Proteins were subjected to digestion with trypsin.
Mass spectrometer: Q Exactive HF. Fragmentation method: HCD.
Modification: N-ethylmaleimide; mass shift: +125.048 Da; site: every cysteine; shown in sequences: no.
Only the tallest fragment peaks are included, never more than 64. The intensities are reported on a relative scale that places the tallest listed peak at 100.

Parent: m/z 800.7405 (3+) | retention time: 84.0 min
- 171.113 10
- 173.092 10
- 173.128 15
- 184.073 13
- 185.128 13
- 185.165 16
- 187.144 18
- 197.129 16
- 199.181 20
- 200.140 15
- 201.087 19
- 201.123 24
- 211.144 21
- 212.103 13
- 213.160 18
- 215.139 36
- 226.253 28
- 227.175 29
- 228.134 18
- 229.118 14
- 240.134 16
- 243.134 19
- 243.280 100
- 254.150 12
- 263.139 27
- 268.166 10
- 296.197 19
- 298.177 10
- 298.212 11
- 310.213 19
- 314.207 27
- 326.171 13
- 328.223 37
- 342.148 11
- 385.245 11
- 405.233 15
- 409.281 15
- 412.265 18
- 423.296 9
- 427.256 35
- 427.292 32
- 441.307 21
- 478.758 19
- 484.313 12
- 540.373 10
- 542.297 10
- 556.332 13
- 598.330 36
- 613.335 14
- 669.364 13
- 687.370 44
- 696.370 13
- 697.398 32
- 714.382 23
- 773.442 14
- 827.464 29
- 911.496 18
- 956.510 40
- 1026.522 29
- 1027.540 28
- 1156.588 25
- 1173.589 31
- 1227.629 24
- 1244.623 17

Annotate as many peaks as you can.
254.150: a2 | 263.139: b4-NH3 2+ | 405.233: b7-H2O 2+ | 412.265: y4 | 478.758: b8 2+ | 542.297: b4 | 598.330: y6 | 613.335: b5 | 696.370: b6-H2O | 697.398: y7 | 714.382: b6 | 827.464: b7 | 911.496: y9 | 956.510: b8 | 1026.522: y10 | 1027.540: b9 | 1156.588: b10 | 1173.589: y11 | 1227.629: b11 | 1244.623: y12

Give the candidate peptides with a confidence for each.
R(+10)DFIATLEAEAFDDVVGETVGK(+8) [99%]

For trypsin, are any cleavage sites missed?
No missed sites.

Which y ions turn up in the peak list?
y4, y6, y7, y9, y10, y11 and y12.